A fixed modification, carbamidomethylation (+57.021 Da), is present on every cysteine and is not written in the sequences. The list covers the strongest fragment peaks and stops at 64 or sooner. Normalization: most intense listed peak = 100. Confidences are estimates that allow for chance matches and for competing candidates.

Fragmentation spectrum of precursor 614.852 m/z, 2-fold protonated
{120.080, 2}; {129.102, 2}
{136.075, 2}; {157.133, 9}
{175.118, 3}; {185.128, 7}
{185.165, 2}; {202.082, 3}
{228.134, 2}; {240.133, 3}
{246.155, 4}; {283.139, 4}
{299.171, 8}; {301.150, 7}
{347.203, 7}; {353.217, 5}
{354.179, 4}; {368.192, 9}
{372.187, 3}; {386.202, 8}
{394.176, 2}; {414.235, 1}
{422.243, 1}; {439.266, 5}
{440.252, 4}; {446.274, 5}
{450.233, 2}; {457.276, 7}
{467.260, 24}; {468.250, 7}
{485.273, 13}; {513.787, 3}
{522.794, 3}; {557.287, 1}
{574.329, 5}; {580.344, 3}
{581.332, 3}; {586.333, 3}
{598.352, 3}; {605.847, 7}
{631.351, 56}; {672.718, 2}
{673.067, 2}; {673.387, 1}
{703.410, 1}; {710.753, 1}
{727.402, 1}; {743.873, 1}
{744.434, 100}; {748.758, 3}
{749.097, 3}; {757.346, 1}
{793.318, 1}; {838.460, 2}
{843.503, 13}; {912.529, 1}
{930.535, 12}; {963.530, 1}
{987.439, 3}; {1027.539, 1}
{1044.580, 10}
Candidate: ALNSVIGQVTAR (0.99)
PTMs: none; Molecular formula: C52H93N17O17; Bonds covered: 10 of 11; Source protein: Cadherin-8 (CDH8, P55286); Observed mass: 1227.689 Da
Peak annotations:
744.434,y7
631.351,y6
467.260,b5-18
843.503,y8
485.273,b5
930.535,y9
1044.580,y10
157.133,a2
368.192,b4-18
299.171,b3
386.202,b4
185.128,b2
457.276,a5
605.847,p-18^2
347.203,y3
301.150,int. NSV
446.274,y4
574.329,y5
283.139,int. NSV-18
246.155,y2
598.352,b6
202.082,int. NS
522.794,y10^2
175.118,y1
513.787,y10-18^2
581.332,b6-17
580.344,b6-18
228.134,int. LN
727.402,y7-17
414.235,int. LNSV
912.529,y9-18

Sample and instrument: The sample material stems from Homo sapiens. The fragments were produced by HCD.